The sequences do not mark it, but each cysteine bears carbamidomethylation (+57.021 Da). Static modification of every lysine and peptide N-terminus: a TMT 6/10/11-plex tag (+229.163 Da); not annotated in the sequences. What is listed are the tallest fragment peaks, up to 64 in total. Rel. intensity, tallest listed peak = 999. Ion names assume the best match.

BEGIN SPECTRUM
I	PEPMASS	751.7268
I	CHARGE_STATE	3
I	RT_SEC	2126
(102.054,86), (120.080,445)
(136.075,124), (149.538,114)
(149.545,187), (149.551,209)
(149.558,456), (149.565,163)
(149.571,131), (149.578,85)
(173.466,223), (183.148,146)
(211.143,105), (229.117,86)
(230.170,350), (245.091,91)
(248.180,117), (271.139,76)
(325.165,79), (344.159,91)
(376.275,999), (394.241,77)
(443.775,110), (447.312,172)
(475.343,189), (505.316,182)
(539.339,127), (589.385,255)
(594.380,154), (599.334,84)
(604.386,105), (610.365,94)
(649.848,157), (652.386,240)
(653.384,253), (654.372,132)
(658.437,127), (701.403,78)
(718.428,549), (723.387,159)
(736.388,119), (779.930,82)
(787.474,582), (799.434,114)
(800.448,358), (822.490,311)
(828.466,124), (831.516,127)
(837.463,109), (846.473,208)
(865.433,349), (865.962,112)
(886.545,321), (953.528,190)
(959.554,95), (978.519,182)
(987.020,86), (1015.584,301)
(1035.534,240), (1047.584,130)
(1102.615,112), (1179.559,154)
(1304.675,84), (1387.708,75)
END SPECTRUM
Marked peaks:
| m/z | ion |
|---|---|
| 376.275 | y1 +K |
| 539.339 | y2 +Y |
| 653.384 | y3 +N |
| 800.448 | y4 +F |
| 736.388 | b4 |
| 865.433 | b5 +E |
| 978.519 | b6 +L |
| 1035.534 | b7 +G |
| 102.054 | Imm-E |
| 120.080 | Imm-F |
| 136.075 | Imm-Y |
| 230.170 | cleaved tag |
Potential peptides:
* FVMEELGFDGVFNYK (99%)
Modifications: only the fixed ones
Chemical formula: C101[13C]8H159N19[15N]2O28S
Error: -0.3 ppm
Matched intensity: 30%
Bonds covered: 8 of 14
Measured neutral mass: 2252.159 Da
Order not shown by the fragments: F1-E4, F8-V11

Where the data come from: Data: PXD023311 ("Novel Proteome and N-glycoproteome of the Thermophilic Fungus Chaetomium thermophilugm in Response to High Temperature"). Sample species: Thermochaetoides thermophila. Sample conditions: strain: CGMCC 3.17990; material: mycelium; medium: CCM medium; time: 3 days growth; temperature: 30, 50 and 55 °C mixed in one TMT set; fraction: 9. Enzymatic digestion was performed using trypsin. The mass spectrometer used was Q Exactive Plus, with HCD as the fragmentation method.